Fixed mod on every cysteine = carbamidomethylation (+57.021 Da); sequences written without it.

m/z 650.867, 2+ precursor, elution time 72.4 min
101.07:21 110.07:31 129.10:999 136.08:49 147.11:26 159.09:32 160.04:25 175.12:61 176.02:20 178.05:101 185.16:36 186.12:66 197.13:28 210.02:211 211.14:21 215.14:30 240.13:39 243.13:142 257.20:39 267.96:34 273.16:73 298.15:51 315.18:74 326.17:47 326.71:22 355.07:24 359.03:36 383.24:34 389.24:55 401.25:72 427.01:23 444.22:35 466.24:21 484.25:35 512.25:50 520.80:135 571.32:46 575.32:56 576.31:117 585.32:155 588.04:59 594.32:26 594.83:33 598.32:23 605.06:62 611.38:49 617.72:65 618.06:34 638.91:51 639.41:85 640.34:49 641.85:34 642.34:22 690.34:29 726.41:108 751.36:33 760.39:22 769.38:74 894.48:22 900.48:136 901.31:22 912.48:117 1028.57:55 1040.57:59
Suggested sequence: SGKKPIDWKEL
Assignment confidence: 0.99
Modifications: none | Matched intensity: 39% | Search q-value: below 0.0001 | Species: Homo sapiens | Measured neutral mass: 1299.719 Da | Stretches of unproven order: S1-K3, P5-I6
Fragment assignments: b10(2+) (585.32); y2-18 (243.13); y7 (900.48); b9(2+) (520.80); b8 (912.48); b10-18(2+) (576.31); b7 (726.41); internal PIDWKE (769.38); b3 (273.16); b4 (401.25); b9 (1040.57); y4 (575.32); y3 (389.24); y8 (1028.57); internal PIDW (512.25); b6 (611.38); internal PIDWK (640.34); internal PID (326.17); internal WKE (444.22); b4-18 (383.24); parent-18(2+) (641.85); immonium W (159.09); y5 (690.34); b8-18 (894.48)

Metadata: Organisms in this study: Homo sapiens and Mus musculus. Protease: trypsin. Measurements were performed with Q Exactive as the instrument.